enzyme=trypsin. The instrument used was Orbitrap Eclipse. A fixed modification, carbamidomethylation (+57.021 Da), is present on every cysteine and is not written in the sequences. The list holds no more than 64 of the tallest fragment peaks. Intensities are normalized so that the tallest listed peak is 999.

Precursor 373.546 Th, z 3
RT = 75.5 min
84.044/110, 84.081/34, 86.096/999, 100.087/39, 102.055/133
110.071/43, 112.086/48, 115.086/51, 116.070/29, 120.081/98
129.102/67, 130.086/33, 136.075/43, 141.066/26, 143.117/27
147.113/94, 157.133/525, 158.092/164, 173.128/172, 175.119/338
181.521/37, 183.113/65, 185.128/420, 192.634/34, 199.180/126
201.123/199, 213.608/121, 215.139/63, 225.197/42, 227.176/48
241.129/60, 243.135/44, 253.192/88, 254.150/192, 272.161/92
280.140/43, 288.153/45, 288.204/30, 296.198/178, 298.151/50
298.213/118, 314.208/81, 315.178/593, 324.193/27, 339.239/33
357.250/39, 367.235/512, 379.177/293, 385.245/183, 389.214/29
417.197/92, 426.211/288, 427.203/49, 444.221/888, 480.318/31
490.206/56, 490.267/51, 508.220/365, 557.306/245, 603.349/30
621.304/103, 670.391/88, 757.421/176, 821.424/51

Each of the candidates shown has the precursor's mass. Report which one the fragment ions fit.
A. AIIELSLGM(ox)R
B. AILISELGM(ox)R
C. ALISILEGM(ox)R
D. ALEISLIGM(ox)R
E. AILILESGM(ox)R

Candidate C: ALISILEGM(ox)R. Ion matches (b and y): 5 for A, 6 for B, 8 for C, 3 for D and 5 for E.

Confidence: 0.99
Interpreted peaks:
ion	m/z
imm. E-H2O	84.044
imm. L/I	86.096
imm. E	102.055
imm. R-NH3	112.086
a2	157.133
y1-NH3	158.092
int(IS-CO)	173.128
y1	175.119
int(IS-H2O)	183.113
b2	185.128
int(LI-CO)	199.180
int(IS)	201.123
int(LE-CO)	215.139
int(LI)	227.176
int(LE)	243.135
int(LIS-H2O)	296.198
b3	298.213
int(LIS)	314.208
y3-CH4SO	315.178
a4	357.250
b4-H2O	367.235
y3	379.177
b4	385.245
y4-CH4SO	444.221
b5-H2O	480.318
y4-H2O	490.206
y4	508.220
y5-CH4SO	557.306
y5	621.304
y6-CH4SO	670.391
y7-CH4SO	757.421
y7	821.424